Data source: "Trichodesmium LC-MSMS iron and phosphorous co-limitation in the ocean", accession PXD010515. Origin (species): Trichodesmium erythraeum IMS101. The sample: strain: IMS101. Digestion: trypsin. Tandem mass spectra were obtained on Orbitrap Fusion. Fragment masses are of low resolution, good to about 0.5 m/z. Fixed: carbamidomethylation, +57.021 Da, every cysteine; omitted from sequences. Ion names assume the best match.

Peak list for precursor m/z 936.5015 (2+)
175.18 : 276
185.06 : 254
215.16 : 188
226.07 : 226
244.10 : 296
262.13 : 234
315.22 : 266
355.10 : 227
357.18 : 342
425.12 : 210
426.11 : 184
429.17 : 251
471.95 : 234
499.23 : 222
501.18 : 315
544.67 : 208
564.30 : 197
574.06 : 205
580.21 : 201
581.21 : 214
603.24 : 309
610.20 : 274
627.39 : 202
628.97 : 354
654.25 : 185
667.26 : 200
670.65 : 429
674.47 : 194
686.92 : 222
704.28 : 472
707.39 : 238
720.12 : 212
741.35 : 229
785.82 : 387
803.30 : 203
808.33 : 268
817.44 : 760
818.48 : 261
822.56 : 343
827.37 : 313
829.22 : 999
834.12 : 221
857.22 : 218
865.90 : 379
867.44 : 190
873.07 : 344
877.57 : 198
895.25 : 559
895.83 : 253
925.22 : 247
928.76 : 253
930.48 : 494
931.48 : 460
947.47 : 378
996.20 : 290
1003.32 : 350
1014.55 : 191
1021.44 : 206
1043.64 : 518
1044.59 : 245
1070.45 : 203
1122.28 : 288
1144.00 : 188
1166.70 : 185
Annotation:
  175.18 y1 +R
  603.24 y4 +HYQ
  704.28 y5 +T
  817.44 y6 +I
  930.48 y7 +I
  1043.64 y8 +L
  185.06 b2 +LA
  829.22 b8
  818.48 y6 M+1
  1044.59 y8 M+1
Likeliest peptide: LANESNSLLIITHYQR (secure, 99%)
PTMs: none | Elemental formula: C82H134N24O26 | Calculated monoisotopic mass: 1870.9901 Da | Error: -0.9 ppm | Intensity explained: 25% | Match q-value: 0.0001 | Taxon: Trichodesmium erythraeum | Neutral mass: 1870.988 Da